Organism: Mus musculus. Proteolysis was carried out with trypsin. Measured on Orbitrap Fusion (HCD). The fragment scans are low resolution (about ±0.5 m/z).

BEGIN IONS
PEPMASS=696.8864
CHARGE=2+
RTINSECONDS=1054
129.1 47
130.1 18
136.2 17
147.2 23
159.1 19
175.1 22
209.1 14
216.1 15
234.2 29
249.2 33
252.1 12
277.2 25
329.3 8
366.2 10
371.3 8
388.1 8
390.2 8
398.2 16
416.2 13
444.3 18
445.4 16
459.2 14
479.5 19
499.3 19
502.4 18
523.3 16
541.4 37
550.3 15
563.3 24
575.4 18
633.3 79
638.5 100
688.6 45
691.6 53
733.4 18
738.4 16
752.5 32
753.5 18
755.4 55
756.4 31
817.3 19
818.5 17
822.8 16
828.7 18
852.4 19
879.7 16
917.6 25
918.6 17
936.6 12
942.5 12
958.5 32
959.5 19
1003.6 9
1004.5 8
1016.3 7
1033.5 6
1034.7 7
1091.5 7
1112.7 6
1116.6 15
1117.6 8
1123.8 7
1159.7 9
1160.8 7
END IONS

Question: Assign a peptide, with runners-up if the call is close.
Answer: LYINHNPPPLSK (firm, 99%)

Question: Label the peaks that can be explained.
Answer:
mz,ion
638.5,y_6
755.4,b_6
129.1,y_1-H2O
541.4,y_5
249.2,a_2
752.5,y_7
756.4,b_6 M+1
234.2,y_2
277.2,b_2
147.2,y_1
852.4,b_7
444.3,y_4
502.4,y_9(2+)
753.5,y_7 M+1
136.2,imm Y
738.4,b_6-NH3
523.3,y_5-H2O
216.1,y_2-H2O
1116.6,y_10
1003.6,y_9
1159.7,b_10
1117.6,y_10 M+1
390.2,b_3
329.3,y_3-H2O
1160.8,b_10 M+1